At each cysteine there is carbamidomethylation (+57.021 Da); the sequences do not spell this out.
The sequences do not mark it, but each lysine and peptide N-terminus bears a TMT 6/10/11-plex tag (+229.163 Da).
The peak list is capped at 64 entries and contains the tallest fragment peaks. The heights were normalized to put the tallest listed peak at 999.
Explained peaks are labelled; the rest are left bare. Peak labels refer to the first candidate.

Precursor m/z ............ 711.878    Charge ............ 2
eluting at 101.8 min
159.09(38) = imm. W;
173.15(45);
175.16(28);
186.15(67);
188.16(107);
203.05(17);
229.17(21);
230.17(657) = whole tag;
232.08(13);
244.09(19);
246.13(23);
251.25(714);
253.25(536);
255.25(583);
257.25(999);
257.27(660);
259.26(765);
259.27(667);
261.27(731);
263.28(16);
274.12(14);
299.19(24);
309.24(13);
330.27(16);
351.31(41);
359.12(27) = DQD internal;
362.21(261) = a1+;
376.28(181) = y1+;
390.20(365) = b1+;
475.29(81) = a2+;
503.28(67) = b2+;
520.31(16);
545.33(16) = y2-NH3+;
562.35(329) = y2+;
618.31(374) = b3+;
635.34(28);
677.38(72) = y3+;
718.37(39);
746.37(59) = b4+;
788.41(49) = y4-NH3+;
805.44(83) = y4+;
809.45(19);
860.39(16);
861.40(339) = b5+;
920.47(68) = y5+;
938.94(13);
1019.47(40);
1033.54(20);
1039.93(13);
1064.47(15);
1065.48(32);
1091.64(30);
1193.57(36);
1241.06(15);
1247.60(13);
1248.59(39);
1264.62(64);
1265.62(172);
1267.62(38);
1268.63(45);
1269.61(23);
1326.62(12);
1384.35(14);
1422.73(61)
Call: CIDQDWK
Certainty: secure, 99%
Molecular formula: C57[13C]8H101N13[15N]2O18S; Calculated monoisotopic mass: 1421.7379 Da; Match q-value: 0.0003; Observed mass: 1421.741 Da

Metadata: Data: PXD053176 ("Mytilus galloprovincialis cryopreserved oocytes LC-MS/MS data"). Species sampled: Mytilus galloprovincialis. The sample: material: oocytes; multiplexed conditions: seawater control, DMSO 1.5 M, ethylene glycol 1.5 M, each cryoprotectant with flash freezing or monitored slow freezing; fraction: 4. Enzymatic digestion was performed using trypsin. MS instrument: LTQ Orbitrap Elite.